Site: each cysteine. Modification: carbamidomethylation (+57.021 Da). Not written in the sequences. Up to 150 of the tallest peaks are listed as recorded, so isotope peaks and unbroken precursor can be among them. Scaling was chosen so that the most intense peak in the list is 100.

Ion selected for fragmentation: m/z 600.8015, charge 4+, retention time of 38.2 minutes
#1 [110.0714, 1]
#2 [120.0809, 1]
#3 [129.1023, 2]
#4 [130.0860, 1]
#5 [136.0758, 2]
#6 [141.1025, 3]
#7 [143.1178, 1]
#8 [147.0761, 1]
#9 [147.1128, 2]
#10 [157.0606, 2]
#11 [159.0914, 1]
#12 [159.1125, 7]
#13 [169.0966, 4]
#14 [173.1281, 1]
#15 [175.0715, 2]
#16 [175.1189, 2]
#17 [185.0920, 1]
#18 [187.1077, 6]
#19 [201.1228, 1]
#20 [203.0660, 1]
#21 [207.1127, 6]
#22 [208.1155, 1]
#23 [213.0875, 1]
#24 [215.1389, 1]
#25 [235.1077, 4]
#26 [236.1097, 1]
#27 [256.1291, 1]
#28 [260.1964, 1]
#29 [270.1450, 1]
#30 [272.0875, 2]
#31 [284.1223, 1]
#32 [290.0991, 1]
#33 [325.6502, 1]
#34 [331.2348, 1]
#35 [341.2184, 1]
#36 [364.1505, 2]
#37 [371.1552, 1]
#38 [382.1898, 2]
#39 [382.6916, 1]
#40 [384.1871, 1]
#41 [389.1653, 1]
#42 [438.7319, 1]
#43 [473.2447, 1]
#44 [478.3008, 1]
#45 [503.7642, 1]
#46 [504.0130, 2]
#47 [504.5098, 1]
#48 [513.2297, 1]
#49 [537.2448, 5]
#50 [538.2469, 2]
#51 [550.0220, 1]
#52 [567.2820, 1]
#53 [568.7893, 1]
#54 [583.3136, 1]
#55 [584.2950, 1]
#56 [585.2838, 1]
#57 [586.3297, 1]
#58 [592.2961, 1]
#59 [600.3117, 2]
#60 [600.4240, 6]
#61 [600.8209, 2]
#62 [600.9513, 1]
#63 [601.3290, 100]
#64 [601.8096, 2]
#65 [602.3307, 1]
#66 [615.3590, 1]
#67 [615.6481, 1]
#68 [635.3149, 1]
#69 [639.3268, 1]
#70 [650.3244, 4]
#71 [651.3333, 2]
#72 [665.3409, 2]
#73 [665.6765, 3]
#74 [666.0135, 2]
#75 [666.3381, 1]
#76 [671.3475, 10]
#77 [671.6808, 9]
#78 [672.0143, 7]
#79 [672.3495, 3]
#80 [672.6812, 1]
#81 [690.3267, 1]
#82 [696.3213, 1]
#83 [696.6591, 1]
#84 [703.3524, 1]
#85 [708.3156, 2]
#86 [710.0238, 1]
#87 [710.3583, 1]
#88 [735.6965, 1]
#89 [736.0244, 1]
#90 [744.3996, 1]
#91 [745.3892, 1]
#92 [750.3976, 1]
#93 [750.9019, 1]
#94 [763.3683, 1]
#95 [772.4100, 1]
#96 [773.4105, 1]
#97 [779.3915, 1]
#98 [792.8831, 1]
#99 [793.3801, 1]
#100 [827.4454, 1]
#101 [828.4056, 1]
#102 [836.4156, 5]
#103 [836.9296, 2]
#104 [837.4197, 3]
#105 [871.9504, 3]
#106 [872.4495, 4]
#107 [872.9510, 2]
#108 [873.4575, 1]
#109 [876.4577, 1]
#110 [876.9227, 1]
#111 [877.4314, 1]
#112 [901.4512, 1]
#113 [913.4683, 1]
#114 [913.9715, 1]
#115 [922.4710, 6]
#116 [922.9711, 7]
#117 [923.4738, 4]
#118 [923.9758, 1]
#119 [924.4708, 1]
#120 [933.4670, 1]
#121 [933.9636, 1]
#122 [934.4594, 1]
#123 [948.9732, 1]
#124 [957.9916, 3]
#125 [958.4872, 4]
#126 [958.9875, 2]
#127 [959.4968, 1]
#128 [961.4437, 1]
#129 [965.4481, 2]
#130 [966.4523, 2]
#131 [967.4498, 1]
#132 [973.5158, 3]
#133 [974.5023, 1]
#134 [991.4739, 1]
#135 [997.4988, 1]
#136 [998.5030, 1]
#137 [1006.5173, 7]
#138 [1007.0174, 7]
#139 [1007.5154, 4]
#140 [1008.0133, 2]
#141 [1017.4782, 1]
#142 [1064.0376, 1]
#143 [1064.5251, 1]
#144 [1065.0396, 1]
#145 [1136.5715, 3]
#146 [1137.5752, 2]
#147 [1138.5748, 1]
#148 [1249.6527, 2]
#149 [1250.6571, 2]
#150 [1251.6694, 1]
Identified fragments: y1 +K = 147.1128 | y2 +L = 260.1964 | y3 +A = 331.2348 | y4 +F = 478.3008 | y5 +H = 615.3590 | y6 +E = 744.3996 | y7 +Q = 872.4495 | y8 +T = 973.5158 | y9 +Y = 1136.5715 | y9^2 = 568.7893 | y10 +I = 1249.6527 | y12^2 +HL = 750.3976 | y14^2 +GD = 836.4156 | y15^2 +A = 871.9504 | y16^2 +T = 922.4710 | y17^2 +A = 957.9916 | y18^2 +P = 1006.5173 | y18^3 = 671.3475 | y19^2 +D = 1064.0376 | b2 +VS = 187.1077 | b4 +SD = 389.1653 | y1-H2O = 129.1023 | y1-NH3 = 130.0860 | y16-H2O^2 = 913.4683 | y17-H2O^2 = 948.9732 | y18-H2O^2 = 997.4988 | b2-H2O = 169.0966 | b3-H2O = 256.1291 | b4-H2O = 371.1552 | a2 = 159.1125 | SS-CO internal = 147.0761 | SS-H2O internal = 157.0606 | SS internal = 175.0715 | DP-CO internal = 185.0920 | SD internal = 203.0660 | DP internal = 213.0875 | PAT internal = 270.1450 | SSD-H2O internal = 272.0875 | DPA internal = 284.1223 | SSD internal = 290.0991 | PATAGD internal = 513.2297 | H immonium = 110.0714 | F immonium = 120.0809 | Y immonium = 136.0758 | y18^3 isotope = 671.6808 | y18^3 2nd isotope = 672.0143 | y18^3 3rd isotope = 672.3495 | y12^2 isotope = 750.9019 | y7 isotope = 873.4575 | y16-H2O^2 isotope = 913.9715 | y16^2 isotope = 922.9711 | y16^2 2nd isotope = 923.4738 | y16^2 3rd isotope = 923.9758 | y17^2 isotope = 958.4872 | y17^2 2nd isotope = 958.9875 | y17^2 3rd isotope = 959.4968 | y18^2 isotope = 1007.0174 | y18^2 2nd isotope = 1007.5154 | y18^2 3rd isotope = 1008.0133 | y9 isotope = 1137.5752 | y9 2nd isotope = 1138.5748 | y10 isotope = 1250.6571 | y10 2nd isotope = 1251.6694
Suggested sequence: VSSDPATAGDHLIYTQEHFALK, very high, 99%
Elemental formula: C107H162N28O35
Calculated mass: 2399.1757 Da
Error: +0.5 ppm
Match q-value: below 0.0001
Neutral mass: 2399.177 Da
Likely also present: SFEWLSQM(ox)R [z=2] - y1 = 175.1189 | b2 = 235.1077 | b3 = 364.1505 | y4 = 537.2448 | y5 = 650.3244 | y7 = 965.4481

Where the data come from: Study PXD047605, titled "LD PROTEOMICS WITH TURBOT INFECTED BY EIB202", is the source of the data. The material is from Scophthalmus maximus. The sample: material: liver lipid droplets; time: 48 hours post-injection; treatment: PBS injection (control). Cleavage enzyme: trypsin. Instrument = Q Exactive HF; fragmentation = HCD.